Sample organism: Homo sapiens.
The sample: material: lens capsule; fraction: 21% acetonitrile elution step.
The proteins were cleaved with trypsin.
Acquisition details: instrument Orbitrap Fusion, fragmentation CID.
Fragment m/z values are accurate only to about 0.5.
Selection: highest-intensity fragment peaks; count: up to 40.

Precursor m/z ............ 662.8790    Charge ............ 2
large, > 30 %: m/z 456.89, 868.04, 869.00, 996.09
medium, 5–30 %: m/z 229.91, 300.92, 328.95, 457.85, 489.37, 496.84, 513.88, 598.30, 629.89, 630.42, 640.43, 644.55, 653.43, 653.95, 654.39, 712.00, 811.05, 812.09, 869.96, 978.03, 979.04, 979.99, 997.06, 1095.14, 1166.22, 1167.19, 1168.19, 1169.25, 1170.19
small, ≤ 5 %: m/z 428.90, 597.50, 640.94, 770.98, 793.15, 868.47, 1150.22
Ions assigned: 513.88 is y5+; 770.98 is y8+; 868.04 is y9+; 996.09 is y10+; 328.95 is b1+; 712.00 is b5+; 811.05 is b6+; 1150.22 is b10+; 496.84 is y5-NH3+; 978.03 is y10-H2O+; 979.04 is y10-NH3+; 489.37 is y10-H2O++; 793.15 is b6-H2O+; 300.92 is a1+; 428.90 is a2+; 456.89 is y4+ or b2+; 653.43 is precursor-H2O++; 812.09 is b6+ iso1; 979.99 is y10-NH3+ iso1; 997.06 is y10+ iso1
Top candidate: (tmt)-VQPGTVGPQGR, 95%
Modifications: a TMT 6/10/11-plex tag on the N-terminus; Monoisotopic mass: 1323.7462 Da; Explained intensity: 62%; Bond coverage: 6 of 10; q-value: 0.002; Protein: Collagen alpha-2(IV) chain (COL4A2, P08572); Location: 1399-1409; Species: Homo sapiens; Precursor neutral mass: 1323.743 Da; Termini: one end was not made by the enzyme; Residues the ladder does not order: G4-T5, G7-G10